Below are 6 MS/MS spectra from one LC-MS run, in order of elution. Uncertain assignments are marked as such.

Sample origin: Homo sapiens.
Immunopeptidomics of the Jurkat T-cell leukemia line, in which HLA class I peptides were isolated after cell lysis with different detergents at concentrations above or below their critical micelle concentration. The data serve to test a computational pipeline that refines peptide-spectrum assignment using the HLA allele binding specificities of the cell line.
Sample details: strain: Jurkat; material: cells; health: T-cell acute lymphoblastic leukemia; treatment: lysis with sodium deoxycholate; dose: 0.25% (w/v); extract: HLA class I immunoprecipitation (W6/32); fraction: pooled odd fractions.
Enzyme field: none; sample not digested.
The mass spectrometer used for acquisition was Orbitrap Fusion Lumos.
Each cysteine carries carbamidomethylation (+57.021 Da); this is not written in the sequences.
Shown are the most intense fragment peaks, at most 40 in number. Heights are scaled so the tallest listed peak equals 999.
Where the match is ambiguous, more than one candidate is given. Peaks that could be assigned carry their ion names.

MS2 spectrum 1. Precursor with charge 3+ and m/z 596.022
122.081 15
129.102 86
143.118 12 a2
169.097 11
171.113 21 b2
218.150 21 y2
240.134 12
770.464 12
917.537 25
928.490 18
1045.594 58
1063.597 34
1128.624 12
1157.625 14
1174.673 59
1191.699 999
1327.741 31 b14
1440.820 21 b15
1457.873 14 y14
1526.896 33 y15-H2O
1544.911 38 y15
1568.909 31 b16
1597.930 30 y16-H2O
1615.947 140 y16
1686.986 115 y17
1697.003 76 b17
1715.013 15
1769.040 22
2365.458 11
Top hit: VAASKERSGVSLAALKKA
Match confidence: 90%

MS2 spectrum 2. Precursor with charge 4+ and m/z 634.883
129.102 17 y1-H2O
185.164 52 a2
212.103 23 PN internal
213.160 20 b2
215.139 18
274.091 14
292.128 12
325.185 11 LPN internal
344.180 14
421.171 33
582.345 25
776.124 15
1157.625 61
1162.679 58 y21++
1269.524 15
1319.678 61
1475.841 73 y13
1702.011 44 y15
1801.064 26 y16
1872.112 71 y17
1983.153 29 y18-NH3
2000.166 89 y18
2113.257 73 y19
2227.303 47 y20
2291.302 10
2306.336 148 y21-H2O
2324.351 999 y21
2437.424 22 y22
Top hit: VLPNIQAVLLPKKTESHHKAKGK
Match confidence: 90%

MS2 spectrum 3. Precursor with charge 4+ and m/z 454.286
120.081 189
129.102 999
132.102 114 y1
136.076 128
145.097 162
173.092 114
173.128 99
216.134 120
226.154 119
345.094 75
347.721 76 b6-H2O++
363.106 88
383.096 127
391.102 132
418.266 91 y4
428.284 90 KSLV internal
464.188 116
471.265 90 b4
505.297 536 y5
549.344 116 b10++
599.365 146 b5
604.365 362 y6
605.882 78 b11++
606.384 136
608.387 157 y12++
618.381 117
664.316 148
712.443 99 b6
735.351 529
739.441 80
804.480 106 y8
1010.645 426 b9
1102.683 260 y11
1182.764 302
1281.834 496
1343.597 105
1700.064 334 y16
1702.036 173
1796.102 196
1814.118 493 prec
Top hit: NSRIKLGLKSLVSKGTL
Match confidence: 50%
Other contenders: NSRIKLGIKSLVSKGTL 50%

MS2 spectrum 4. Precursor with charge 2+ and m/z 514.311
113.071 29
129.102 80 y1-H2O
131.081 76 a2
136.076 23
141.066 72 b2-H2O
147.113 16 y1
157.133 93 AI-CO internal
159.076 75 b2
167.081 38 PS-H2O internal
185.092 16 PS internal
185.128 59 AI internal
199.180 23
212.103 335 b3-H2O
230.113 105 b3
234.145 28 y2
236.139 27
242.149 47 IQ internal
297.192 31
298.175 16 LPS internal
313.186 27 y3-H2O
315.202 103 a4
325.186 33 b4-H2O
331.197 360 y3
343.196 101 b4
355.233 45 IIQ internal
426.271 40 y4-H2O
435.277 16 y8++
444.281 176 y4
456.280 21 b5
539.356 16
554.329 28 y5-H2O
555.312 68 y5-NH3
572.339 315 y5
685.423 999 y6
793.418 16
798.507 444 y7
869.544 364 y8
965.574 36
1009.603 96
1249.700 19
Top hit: GTAIIQLPSK
Match confidence: 99%

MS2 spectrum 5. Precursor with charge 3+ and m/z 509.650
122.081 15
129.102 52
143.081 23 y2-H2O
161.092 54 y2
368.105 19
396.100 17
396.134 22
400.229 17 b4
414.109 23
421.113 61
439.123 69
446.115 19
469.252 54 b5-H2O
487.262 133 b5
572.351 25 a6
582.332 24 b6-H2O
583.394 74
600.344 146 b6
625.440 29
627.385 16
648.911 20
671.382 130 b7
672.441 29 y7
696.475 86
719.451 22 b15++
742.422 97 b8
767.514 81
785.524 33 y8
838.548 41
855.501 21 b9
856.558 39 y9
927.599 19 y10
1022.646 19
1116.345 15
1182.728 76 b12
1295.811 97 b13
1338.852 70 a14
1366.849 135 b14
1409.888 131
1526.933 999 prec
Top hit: RSGVSLAALKKALAAA
Match confidence: 99%

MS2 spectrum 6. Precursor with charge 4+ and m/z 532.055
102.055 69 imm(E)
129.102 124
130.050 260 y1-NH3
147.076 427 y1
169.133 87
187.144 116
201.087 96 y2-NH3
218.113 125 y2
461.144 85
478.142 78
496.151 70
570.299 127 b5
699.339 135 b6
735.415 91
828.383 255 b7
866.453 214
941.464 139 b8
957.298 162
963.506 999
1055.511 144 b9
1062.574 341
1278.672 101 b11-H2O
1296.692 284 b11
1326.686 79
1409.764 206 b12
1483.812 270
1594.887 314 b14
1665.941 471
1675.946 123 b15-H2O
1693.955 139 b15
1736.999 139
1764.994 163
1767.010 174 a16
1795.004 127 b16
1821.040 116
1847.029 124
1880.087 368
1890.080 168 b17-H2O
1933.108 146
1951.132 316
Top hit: AIRNDEELNKLLGKVTIAQ
Match confidence: 99%